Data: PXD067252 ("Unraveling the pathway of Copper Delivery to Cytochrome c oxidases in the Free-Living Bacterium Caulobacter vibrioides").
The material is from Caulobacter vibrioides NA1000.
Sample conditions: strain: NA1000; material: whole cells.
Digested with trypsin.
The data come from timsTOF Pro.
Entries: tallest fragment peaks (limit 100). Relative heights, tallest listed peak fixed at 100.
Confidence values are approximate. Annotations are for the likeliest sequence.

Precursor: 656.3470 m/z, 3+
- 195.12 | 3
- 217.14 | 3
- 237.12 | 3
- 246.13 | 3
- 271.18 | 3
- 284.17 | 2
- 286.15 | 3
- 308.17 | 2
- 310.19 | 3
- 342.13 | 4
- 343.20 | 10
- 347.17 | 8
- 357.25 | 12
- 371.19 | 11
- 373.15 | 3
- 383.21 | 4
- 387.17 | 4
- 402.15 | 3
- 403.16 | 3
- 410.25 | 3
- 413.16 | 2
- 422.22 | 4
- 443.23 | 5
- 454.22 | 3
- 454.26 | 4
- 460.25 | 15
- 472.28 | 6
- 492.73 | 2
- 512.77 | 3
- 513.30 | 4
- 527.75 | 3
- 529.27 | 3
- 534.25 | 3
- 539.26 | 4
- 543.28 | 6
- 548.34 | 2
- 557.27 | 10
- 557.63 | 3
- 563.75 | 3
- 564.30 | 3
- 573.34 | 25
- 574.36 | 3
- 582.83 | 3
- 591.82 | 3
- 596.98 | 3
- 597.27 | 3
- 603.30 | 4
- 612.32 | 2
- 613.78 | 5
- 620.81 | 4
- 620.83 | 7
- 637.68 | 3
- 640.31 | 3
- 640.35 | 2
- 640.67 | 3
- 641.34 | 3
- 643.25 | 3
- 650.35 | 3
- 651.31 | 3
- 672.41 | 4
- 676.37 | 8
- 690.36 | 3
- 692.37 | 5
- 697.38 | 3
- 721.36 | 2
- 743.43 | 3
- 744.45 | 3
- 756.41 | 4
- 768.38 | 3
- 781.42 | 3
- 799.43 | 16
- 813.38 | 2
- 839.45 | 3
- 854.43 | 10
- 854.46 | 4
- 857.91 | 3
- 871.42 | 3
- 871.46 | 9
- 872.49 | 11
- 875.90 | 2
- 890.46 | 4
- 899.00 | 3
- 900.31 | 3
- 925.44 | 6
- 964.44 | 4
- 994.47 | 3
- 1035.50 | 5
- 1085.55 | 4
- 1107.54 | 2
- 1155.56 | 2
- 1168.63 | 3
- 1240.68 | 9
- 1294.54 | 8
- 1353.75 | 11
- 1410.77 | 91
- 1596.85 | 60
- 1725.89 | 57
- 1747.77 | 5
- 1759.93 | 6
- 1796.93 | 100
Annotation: 347.17 = y3 +GDR | 460.25 = y4 +I | 573.34 = y5 +I | 672.41 = y6 +V | 872.49 = y8 +EA | 1240.68 = y11 +RPD | 620.83 = y11 2+ | 1353.75 = y12 +L | 1410.77 = y13 +G | 1596.85 = y14 +W | 1725.89 = y15 +E | 1796.93 = y16 +A | 371.19 = b4 | 557.27 = b5 +W | 839.45 = b16 2+ | 443.23 = y4-NH3 | 854.46 = y8-H2O | 612.32 = y11-NH3 2+ | 697.38 = y13-NH3 2+ | 890.46 = y16-NH3 2+ | 539.26 = b5-H2O | 343.20 = a4 | 650.35 = p-H2O 3+ | 342.13 = internal PDE | 373.15 = internal EWG | 513.30 = internal WGLR
Rank 1: GLAEWGLRPDEAVIIGDR
Confidence in the match: 0.99
Modifications: none | Elemental formula: C87H139N25O27 | Precursor mass error: -4.1 ppm | Cleavages seen: 12 of 17 | Protein match: D,D-heptose 1,7-bisphosphate phosphatase (CCNA_03731, A0A0H3CCB7) | Organism: Caulobacter vibrioides | Observed mass: 1966.019 Da | Order not fixed by the main ion series: G1-L2, R8-D10, E11-A12, D17-R18